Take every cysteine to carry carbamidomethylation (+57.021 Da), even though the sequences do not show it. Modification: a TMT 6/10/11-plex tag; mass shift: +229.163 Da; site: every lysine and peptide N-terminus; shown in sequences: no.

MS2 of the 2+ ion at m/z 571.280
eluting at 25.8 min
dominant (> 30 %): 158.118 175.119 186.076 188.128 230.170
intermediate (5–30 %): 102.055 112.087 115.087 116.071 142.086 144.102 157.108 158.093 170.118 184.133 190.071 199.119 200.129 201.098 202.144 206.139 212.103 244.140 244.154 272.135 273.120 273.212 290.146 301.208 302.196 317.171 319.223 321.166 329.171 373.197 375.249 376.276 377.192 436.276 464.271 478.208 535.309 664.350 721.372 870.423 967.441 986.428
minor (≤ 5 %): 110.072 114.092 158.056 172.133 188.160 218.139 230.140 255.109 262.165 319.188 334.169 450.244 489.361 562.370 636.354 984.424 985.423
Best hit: AYAEGMN[+0.9840]R
Match confidence: 0.99
Next best: none found
PTMs: deamidation on N7 | Elemental formula: C45[13C]4H77N12[15N]O16S | Monoisotopic mass: 1140.5436 Da | Share of listed intensity explained: 40% | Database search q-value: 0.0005 | Protein: Citrate synthase, mitochondrial (Cs, Q9CZU6) | Order taken from the database: none
Explained peaks:
175.119: y(1)
230.170: tag ion
301.208: b(1)
464.271: b(2)
721.372: b(5)
535.309: b(3)
290.146: y(2)
158.093: y(1)-17
664.350: b(4)
273.212: a(1)
273.120: y(2)-17
478.208: y(4)
967.441: b(7)
112.087: Imm-R-17
272.135: y(2)-18
436.276: a(2)
157.108: y(1)-18
102.055: Imm-E
636.354: a(4)

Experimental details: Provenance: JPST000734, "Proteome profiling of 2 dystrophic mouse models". Sample species: Mus musculus. The sample: strain: C57BL/6 background; material: tibialis anterior muscle; health: mixed: healthy and Duchenne muscular dystrophy models; time: 16 weeks of age; multiplexed genotypes: wild type, mdx, mdx52 (3 mice each); fraction: IEF fraction 23. Peptides were generated by digestion with trypsin. Mass spectrometer: Q Exactive. Fragmentation method: HCD.